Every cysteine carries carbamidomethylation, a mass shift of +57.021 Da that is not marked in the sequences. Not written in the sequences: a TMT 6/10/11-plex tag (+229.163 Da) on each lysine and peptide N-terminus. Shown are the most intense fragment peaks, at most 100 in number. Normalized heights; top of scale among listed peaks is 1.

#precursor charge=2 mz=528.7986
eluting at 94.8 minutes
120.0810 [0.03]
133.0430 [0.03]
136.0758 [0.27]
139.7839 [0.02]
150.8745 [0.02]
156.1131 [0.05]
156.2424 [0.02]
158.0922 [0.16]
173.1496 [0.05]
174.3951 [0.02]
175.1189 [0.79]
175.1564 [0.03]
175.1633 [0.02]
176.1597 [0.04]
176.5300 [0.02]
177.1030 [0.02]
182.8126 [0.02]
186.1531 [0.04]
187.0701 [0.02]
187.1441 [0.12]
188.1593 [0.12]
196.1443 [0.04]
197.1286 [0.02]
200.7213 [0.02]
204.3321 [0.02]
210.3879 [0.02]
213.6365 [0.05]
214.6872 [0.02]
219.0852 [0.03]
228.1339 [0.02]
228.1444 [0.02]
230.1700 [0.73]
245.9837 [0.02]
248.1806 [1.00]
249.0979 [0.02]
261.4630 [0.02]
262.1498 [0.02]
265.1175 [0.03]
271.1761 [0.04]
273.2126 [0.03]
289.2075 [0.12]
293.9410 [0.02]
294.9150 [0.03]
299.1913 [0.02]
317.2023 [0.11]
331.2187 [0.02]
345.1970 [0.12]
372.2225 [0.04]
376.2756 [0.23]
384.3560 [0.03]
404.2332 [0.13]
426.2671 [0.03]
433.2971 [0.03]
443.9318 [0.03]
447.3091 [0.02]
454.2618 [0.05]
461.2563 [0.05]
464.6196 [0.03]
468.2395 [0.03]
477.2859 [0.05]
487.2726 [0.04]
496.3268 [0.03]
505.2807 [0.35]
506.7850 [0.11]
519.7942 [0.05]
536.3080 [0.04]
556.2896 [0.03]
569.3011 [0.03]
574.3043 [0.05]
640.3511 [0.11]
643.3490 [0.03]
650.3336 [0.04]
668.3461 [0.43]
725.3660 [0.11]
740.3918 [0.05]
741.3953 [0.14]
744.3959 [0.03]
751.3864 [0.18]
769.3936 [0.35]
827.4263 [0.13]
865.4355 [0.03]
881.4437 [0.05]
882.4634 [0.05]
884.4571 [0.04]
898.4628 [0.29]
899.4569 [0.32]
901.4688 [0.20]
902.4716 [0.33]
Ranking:
- SSTYTLR, low
- SSTYTIR, low
Neutral mass: 1055.583 Da
Fragment matches, assuming the first:
175.1189 → y1
230.1700 → cleaved tag
668.3461 → b4
769.3936 → b5
505.2807 → b3
136.0758 → Y immonium
751.3864 → b5-18
158.0922 → y1-17
741.3953 → a5
404.2332 → b2
289.2075 → a1
317.2023 → b1
640.3511 → a4
477.2859 → a3
740.3918 → y6
519.7942 → p-18^2
271.1761 → y2-17
372.2225 → y3-17
650.3336 → b4-18
487.2726 → b3-18

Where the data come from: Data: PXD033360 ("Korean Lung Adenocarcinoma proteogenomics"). Sample source (organism): Homo sapiens. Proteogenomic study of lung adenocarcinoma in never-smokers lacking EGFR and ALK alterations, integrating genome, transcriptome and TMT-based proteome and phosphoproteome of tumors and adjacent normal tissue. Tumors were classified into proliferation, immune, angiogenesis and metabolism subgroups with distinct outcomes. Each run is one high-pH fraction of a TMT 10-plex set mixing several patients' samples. Proteolysis was carried out with trypsin. Precursors were fragmented using HCD; instrument: Q Exactive.